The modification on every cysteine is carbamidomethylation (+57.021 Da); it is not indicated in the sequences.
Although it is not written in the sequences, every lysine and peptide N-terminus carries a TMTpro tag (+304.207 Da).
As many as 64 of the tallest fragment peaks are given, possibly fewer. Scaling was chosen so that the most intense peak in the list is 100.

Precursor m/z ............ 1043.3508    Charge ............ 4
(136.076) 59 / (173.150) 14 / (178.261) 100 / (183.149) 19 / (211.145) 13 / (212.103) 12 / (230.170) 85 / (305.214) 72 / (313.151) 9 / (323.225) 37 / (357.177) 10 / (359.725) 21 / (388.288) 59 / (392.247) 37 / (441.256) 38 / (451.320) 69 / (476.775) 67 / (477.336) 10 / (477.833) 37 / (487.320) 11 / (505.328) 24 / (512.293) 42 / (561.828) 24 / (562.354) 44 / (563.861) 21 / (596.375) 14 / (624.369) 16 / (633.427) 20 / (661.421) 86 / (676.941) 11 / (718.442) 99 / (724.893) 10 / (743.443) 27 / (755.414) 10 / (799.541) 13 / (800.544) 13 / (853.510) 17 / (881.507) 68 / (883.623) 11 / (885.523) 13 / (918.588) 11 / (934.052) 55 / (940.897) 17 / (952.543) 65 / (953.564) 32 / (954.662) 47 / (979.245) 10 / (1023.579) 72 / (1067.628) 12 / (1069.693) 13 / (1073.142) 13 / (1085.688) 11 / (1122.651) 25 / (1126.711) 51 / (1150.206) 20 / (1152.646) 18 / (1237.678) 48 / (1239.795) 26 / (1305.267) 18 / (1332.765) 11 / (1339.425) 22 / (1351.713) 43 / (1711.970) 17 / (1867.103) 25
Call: SLGVGYAAVDNPIFYKPNTAMLLGDAKK (prob. 99%)
Elemental formula: C167[13C]28H313N37[15N]8O51S; Calculated mass: 4169.3705 Da; Share of listed intensity explained: 66%; Cleavages seen: 22 of 27; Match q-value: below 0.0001; Protein: NAD(P) transhydrogenase, mitochondrial (Nnt, Q61941); Precursor neutral mass: 4169.374 Da
Fragment annotation: 136.076 immonium Y | 183.149 internal PI-CO | 211.145 internal PI | 212.103 internal NP | 305.214 whole tag | 313.151 internal PNT | 357.177 internal AAVD | 392.247 b1 | 451.320 y1 | 477.336 a2 | 477.833 y3^2 | 487.320 b2-H2O | 505.328 b2 | 562.354 b3 | 563.861 y5^2 | 596.375 internal YK | 633.427 a4 | 661.421 b4 | 676.941 y7^2 | 718.442 b5 | 743.443 internal FYK | 853.510 a6 | 881.507 b6 | 883.623 y2 | 885.523 y11^2 | 934.052 y12^2 | 952.543 b7 | 954.662 y3 | 1023.579 b8 | 1069.693 y4 | 1122.651 b9 | 1126.711 y5 | 1150.206 y13^2 | 1152.646 b16^2 | 1237.678 b10 | 1239.795 y6 | 1305.267 y15^2 | 1351.713 b11 | 1867.103 y12

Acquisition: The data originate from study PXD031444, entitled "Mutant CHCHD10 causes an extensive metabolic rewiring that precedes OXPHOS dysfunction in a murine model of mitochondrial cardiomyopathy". The sample was prepared from Mus musculus. Experimental condition: material: heart. Digest: trypsin. Fragment spectra were generated by HCD and measured on Orbitrap Fusion Lumos.